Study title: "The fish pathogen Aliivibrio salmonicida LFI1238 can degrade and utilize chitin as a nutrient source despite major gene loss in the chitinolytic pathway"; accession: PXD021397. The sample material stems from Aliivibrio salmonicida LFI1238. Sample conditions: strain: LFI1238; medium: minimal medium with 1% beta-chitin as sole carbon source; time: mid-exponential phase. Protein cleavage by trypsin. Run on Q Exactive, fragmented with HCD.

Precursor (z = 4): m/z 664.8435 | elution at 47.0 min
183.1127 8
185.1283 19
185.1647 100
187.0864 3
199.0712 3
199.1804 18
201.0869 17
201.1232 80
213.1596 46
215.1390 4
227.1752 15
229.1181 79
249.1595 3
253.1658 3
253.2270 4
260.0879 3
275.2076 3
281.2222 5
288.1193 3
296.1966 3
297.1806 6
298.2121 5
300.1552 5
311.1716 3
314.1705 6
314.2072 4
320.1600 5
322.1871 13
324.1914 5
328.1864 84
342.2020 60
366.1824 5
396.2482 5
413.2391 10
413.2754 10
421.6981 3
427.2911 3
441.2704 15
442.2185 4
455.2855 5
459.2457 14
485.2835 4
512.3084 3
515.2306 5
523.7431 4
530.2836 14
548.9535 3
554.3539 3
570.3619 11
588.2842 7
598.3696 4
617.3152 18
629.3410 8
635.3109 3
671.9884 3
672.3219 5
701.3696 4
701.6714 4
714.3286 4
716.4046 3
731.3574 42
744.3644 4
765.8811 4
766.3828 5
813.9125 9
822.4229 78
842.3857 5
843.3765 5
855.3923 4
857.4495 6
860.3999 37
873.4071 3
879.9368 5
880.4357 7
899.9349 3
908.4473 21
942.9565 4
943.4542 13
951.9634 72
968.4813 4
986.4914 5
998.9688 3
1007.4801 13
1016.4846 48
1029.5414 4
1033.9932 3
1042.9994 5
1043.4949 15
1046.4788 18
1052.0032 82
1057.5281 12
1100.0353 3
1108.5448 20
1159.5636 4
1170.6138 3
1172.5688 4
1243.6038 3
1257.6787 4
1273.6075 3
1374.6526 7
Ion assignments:
mz,ion
322.1871,y2 +FR
459.2457,y3 +H
530.2836,y4 +A
617.3152,y5 +S
731.3574,y6 +N
366.1824,y6^2+
860.3999,y7 +E
1046.4788,y8 +W
523.7431,y8^2+
1159.5636,y9 +L
1273.6075,y10 +N
1374.6526,y11 +T
765.8811,y12^2+ +R
822.4229,y13^2+ +L
879.9368,y14^2+ +D
908.4473,y15^2+ +G
951.9634,y16^2+ +S
1016.4846,y17^2+ +E
1052.0032,y18^2+ +A
701.6714,y18^3+
1108.5448,y19^2+ +L
213.1596,b2 +VL
328.1864,b3 +D
441.2704,b4 +L
554.3539,b5 +L
442.2185,y3-NH3
300.1552,y5-H2O^2+
714.3286,y6-NH3
842.3857,y7-H2O
843.3765,y7-NH3
421.6981,y7-H2O^2+
515.2306,y8-NH3^2+
813.9125,y13-NH3^2+
899.9349,y15-NH3^2+
942.9565,y16-H2O^2+
943.4542,y16-NH3^2+
1007.4801,y17-H2O^2+
1042.9994,y18-H2O^2+
1043.4949,y18-NH3^2+
1100.0353,y19-NH3^2+
185.1647,a2
413.2754,a4
185.1283,internal LA
199.1804,internal LL-CO
201.0869,internal AE
201.1232,internal LD-CO
227.1752,internal LL
229.1181,internal LD
260.0879,internal SGD
288.1193,internal AES
298.2121,internal LLA
314.1705,internal LAE
342.2020,internal LDL
413.2391,internal DLLA
455.2855,internal LDLL
485.2835,internal LRTN
766.3828,y12^2+ iso1
880.4357,y14^2+ iso1
Putative peptide: VLDLLAESGDLRTNLWENSAHFR
Conf.: 0.99
Other contenders: none
PTMs: none
Calculated mass: 2655.3405 Da
Mass error: +1.6 ppm
Bond coverage: 20 of 22
Protein: 2-amino-3-ketobutyrate coenzyme A ligase (kbl, B6ESA3)
Precursor neutral mass: 2655.345 Da
Order taken from the database: V1-L2, F22-R23